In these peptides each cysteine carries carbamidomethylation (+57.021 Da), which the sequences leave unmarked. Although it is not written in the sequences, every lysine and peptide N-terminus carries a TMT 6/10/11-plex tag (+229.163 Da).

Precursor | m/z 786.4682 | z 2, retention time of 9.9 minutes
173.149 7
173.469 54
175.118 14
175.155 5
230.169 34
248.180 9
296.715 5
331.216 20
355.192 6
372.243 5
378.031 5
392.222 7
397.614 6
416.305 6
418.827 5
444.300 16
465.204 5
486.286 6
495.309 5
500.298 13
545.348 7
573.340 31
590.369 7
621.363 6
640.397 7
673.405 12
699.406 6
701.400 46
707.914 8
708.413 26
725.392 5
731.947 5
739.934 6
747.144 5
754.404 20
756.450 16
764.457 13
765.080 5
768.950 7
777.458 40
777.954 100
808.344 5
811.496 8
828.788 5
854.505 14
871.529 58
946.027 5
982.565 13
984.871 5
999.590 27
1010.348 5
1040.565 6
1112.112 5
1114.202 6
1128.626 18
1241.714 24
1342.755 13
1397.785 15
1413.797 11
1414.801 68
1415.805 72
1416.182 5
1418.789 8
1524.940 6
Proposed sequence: TLEQPGANKR (95%)
Modifications: only the fixed ones | Formula: C62[13C]8H120N18[15N]2O20 | Calculated mass: 1570.9197 Da | Species: Chaetomium thermophilum | Measured neutral mass: 1570.922 Da
Peak identities: 175.118: y1; 230.169: cleaved tag; 331.216: b1; 416.305: a2; 444.300: b2; 500.298: y7 2+; 545.348: a3; 573.340: b3; 621.363: y9 2+; 673.405: a4; 699.406: b9 2+; 701.400: b4; 777.458: p-H2O 2+; 777.954: p-NH3 2+; 854.505: y6-NH3; 871.529: y6; 982.565: y7-NH3; 999.590: y7; 1040.565: b8; 1128.626: y8; 1241.714: y9

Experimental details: The sample was obtained from Thermochaetoides thermophila. Protein digestion was performed with trypsin. Peptides were fragmented with HCD and the spectra were recorded on Q Exactive Plus.